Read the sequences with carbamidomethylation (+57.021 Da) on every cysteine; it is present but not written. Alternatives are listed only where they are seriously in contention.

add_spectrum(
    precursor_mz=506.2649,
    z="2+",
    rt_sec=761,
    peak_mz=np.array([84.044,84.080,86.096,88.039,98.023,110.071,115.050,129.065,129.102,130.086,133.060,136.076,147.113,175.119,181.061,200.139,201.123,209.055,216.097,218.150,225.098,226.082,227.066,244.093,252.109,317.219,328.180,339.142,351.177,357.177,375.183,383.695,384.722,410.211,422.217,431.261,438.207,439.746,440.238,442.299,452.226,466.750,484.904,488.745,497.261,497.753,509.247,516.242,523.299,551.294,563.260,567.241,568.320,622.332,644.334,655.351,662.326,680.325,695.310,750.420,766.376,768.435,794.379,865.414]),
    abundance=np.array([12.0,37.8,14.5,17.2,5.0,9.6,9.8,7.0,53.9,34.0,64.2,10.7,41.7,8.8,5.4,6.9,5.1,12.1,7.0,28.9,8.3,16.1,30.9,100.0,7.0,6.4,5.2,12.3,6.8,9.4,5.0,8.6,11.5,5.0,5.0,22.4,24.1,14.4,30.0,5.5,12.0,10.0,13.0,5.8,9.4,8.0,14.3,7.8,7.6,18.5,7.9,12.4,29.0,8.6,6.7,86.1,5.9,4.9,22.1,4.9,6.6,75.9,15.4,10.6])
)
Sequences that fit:
1. DQLSHNVAK [very high, 99%]
Chemical formula: C42H70N14O15; Calculated mass: 1010.5145 Da; Precursor error: +0.7 ppm; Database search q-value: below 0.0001; Organism: Pisum sativum; Order not fixed by the main ion series: D1-Q2
Assigned peaks:
y1: 147.113
y2: 218.150
y3: 317.219
y4: 431.261
y5: 568.320
y6: 655.351
y6^2: 328.180
y7: 768.435
y7^2: 384.722
b2: 244.093
b3: 357.177
b6: 695.310
b7: 794.379
b8: 865.414
y1-H2O: 129.102
y1-NH3: 130.086
y2-H2O: 200.139
y2-NH3: 201.123
y5-NH3: 551.294
y7-H2O: 750.420
y8-H2O^2: 439.746
y8-NH3^2: 440.238
b2-H2O: 226.082
b2-NH3: 227.066
b5-H2O: 563.260
a1: 88.039
a2: 216.097
p-H2O^2: 497.261
p-NH3^2: 497.753
int(SH): 225.098
int(HN): 252.109
int(SHN): 339.142
int(HNV): 351.177
int(HNVA): 422.217
int(SHNV): 438.207
int(LSHN): 452.226
immonium Q-NH3: 84.044
immonium K-NH3: 84.080
immonium L/I: 86.096
immonium H: 110.071

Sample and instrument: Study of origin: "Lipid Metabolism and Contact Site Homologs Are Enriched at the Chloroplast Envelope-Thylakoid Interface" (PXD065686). Organism: Lathyrus oleraceus. Experimental condition: material: chloroplast membrane fraction; extract: sucrose gradient membrane fraction, in-gel tryptic digest. For digestion, trypsin was used. The peptides were measured on Orbitrap Eclipse.